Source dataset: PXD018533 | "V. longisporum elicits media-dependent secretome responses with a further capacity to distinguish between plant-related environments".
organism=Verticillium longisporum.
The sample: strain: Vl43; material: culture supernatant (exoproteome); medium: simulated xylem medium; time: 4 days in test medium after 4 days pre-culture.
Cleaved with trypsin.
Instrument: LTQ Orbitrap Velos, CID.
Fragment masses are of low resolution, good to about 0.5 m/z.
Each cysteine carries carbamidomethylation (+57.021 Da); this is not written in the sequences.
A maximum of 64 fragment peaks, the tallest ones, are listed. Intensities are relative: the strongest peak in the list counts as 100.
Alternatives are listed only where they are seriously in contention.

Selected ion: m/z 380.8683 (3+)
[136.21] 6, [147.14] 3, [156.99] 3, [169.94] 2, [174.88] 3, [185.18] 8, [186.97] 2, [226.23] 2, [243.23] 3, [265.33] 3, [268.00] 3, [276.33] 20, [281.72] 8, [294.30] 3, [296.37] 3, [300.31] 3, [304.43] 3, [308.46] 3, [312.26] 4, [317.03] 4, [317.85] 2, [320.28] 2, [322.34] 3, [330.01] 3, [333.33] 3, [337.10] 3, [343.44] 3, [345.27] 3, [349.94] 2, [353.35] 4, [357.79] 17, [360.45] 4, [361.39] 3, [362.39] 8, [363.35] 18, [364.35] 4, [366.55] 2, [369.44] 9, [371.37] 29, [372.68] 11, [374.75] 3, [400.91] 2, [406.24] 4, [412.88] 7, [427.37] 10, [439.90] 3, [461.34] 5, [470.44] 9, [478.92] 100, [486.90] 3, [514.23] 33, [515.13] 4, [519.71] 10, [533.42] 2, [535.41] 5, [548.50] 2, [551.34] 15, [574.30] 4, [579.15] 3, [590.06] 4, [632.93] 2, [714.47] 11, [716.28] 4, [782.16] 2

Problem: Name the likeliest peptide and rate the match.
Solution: LANQYPAAHR (high, 99%)

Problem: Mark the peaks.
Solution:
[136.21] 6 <imm. Y>, [147.14] 3 <none>, [156.99] 3 <none>, [169.94] 2 <none>, [174.88] 3 <none>, [185.18] 8 <b2>, [186.97] 2 <none>, [226.23] 2 <none>, [243.23] 3 <none>, [265.33] 3 <none>, [268.00] 3 <none>, [276.33] 20 <y5^2+>, [281.72] 8 <none>, [294.30] 3 <none>, [296.37] 3 <none>, [300.31] 3 <none>, [304.43] 3 <none>, [308.46] 3 <none>, [312.26] 4 <y2>, [317.03] 4 <none>, [317.85] 2 <none>, [320.28] 2 <none>, [322.34] 3 <none>, [330.01] 3 <none>, [333.33] 3 <none>, [337.10] 3 <none>, [343.44] 3 <none>, [345.27] 3 <none>, [349.94] 2 <none>, [353.35] 4 <none>, [357.79] 17 <y6^2+>, [360.45] 4 <none>, [361.39] 3 <none>, [362.39] 8 <none>, [363.35] 18 <none>, [364.35] 4 <none>, [366.55] 2 <none>, [369.44] 9 <none>, [371.37] 29 <none>, [372.68] 11 <none>, [374.75] 3 <none>, [400.91] 2 <none>, [406.24] 4 <none>, [412.88] 7 <none>, [427.37] 10 <b4>, [439.90] 3 <none>, [461.34] 5 <none>, [470.44] 9 <none>, [478.92] 100 <y8^2+>, [486.90] 3 <none>, [514.23] 33 <y9^2+>, [515.13] 4 <none>, [519.71] 10 <none>, [533.42] 2 <none>, [535.41] 5 <none>, [548.50] 2 <none>, [551.34] 15 <y5>, [574.30] 4 <none>, [579.15] 3 <none>, [590.06] 4 <none>, [632.93] 2 <none>, [714.47] 11 <y6>, [716.28] 4 <none>, [782.16] 2 <none>